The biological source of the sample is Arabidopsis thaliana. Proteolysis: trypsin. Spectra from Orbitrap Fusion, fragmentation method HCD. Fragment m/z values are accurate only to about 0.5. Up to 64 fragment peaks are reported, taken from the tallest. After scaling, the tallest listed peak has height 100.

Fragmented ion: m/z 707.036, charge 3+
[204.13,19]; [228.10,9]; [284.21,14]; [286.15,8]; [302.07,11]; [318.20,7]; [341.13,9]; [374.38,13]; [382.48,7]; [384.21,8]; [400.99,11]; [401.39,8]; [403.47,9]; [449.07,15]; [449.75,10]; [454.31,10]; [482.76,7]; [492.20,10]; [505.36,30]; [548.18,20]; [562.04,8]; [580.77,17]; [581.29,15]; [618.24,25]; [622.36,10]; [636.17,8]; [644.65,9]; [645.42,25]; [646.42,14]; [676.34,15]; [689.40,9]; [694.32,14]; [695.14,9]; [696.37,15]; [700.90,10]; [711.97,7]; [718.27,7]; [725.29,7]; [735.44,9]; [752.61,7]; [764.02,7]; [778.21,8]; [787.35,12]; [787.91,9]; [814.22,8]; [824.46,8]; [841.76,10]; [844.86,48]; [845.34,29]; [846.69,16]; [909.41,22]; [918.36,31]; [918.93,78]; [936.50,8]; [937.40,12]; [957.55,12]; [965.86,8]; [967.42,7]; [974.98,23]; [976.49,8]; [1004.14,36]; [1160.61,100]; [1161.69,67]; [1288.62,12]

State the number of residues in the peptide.
21 residues.

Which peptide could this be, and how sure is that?
* LGIFDADVKPSGETAISVDGK (confidence 99%)

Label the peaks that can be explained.
204.13 -> y2, 284.21 -> b3, 505.36 -> y5, 580.77 -> y12++, 618.24 -> y6, 689.40 -> y7, 694.32 -> y14++, 787.35 -> y16++, 844.86 -> y17++, 909.41 -> y18-H2O++, 918.93 -> y18++, 974.98 -> y19++, 976.49 -> y10, 1160.61 -> y12, 1161.69 -> y12 isotope, 1288.62 -> y13

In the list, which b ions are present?
b3.

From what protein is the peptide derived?
Glyceraldehyde-3-phosphate dehydrogenase GAPA1, chloroplastic (GAPA1, P25856), residues 112 to 132 (shared; other genes: 1).